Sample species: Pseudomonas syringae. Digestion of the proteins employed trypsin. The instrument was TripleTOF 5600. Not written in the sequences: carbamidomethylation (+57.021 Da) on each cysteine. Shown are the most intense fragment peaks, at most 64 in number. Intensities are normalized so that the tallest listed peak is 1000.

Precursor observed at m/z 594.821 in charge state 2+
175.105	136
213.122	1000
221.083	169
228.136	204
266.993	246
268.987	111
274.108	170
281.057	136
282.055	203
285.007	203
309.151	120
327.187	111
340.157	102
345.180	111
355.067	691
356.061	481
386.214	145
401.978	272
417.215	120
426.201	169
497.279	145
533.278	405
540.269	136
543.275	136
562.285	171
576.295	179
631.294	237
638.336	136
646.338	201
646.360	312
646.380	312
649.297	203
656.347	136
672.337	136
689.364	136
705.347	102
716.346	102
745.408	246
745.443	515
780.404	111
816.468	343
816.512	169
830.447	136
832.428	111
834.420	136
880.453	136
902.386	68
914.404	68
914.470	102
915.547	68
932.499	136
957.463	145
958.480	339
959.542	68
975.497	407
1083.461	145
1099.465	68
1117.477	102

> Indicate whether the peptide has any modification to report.
No, there is none to report.

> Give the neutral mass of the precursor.
Take the m/z, subtract 1.00728, multiply what remains by 2, and you get 1187.627 Da.

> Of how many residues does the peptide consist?
It contains 11 residues.

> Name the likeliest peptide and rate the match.
EGSVAVLFNPR
Confidence in the match: near certain
Not ruled out: nothing close

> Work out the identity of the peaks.
274.108  b3
386.214  y3
426.201  b5-H2O
533.278  y4
543.275  b6
646.360  y5
745.443  y6
816.468  y7
915.547  y8